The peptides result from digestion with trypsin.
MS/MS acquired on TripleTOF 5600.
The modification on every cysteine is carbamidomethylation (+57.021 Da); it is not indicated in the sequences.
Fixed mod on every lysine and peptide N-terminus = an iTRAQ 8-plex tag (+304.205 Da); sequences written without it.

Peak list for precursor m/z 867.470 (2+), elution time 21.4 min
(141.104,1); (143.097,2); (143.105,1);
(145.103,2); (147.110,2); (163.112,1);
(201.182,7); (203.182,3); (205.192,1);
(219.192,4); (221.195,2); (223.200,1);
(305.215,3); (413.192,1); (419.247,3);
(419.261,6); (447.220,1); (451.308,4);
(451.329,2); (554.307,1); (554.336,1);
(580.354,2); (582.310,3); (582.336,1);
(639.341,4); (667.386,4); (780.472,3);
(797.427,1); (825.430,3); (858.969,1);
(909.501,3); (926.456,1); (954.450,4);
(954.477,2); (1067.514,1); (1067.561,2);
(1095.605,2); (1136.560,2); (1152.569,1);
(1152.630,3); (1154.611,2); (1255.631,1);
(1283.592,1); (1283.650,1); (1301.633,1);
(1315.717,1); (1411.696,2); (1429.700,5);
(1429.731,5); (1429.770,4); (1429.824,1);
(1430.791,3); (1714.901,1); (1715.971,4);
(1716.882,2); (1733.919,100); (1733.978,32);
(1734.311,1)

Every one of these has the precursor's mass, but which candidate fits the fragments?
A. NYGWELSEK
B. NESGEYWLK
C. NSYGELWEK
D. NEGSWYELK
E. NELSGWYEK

NYGWELSEK, listed as A.

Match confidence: 99%
Peak assignments: 580.354 = y2, 667.386 = y3, 780.472 = y4, 909.501 = y5, 1095.605 = y6, 1152.630 = y7, 419.261 = b1, 582.310 = b2, 639.341 = b3, 825.430 = b4, 954.450 = b5, 1067.561 = b6, 1136.560 = b7-18, 797.427 = a4, 858.969 = p-17^2, 1733.919 = p